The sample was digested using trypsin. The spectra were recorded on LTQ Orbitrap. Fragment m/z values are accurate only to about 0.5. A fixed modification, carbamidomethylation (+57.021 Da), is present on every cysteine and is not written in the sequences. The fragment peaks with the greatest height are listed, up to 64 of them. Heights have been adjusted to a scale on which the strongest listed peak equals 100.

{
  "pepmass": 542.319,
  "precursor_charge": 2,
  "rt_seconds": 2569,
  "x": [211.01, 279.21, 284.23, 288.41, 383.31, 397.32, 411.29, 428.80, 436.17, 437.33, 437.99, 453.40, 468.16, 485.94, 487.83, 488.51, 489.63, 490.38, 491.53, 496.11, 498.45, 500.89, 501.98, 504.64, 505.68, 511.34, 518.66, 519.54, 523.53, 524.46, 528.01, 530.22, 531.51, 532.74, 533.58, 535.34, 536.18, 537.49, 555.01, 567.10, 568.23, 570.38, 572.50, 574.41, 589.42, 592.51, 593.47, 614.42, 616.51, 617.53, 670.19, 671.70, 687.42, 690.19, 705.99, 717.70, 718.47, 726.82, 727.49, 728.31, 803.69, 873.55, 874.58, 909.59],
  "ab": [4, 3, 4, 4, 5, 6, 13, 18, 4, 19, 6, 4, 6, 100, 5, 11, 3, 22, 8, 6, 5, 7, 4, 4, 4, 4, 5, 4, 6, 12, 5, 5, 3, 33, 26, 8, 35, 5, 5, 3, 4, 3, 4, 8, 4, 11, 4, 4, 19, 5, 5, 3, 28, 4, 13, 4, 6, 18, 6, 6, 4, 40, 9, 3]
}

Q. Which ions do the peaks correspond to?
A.
288.41 y2 +IR
488.51 y4 +SI
616.51 y5 +Q
687.42 y6 +A
873.55 y7 +W
437.33 y7^2+
485.94 y8^2+ +P
397.32 b3 +LPW
468.16 b4 +A
909.59 b8
383.31 y3-18
489.63 y4 isotope
617.53 y5 isotope
874.58 y7 isotope

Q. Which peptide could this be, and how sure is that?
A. LPWAQSIIR (99%)

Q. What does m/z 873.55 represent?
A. m/z 873.55: y7, the last 7 residues (WAQSIIR), charge 1+.

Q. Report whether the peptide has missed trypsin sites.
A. Count: 0.

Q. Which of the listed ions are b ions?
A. b3, b4 and b8.